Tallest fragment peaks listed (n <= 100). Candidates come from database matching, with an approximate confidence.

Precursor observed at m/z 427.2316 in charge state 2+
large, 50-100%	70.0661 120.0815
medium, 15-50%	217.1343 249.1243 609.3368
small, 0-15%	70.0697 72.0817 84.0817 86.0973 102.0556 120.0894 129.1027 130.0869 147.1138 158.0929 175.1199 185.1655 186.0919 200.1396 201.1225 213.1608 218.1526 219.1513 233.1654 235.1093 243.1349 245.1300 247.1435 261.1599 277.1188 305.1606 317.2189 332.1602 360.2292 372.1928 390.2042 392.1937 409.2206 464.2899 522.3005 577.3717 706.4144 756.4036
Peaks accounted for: 175.1199: y(1) | 409.2206: y(3) | 522.3005: y(4) | 609.3368: y(5) | 756.4036: y(6) | 245.1300: b(2) | 332.1602: b(3) | 158.0929: y(1)-17 | 305.1606: y(2)-17 | 392.1937: y(3)-17 | 217.1343: a(2) | 201.1225: int SL | 235.1093: int FS | 70.0661: imm P | 86.0973: imm L/I | 120.0815: imm F
Proposed peptide: PFSLSFR [near certain, 98%]
Mods: none
Mass error: -0.9 ppm
Share of listed intensity explained: 68%
Source protein: Stretchin-Mlck, isoform U (Strn-Mlck, A0A0B4KG35)
Position in protein: 6114-6120
Protein's organism: Drosophila melanogaster
Termini: one end was not made by the enzyme

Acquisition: Species of origin: Drosophila melanogaster. Sample details: material: flight muscle. The digest was prepared with trypsin. Acquired on Q Exactive HF with HCD.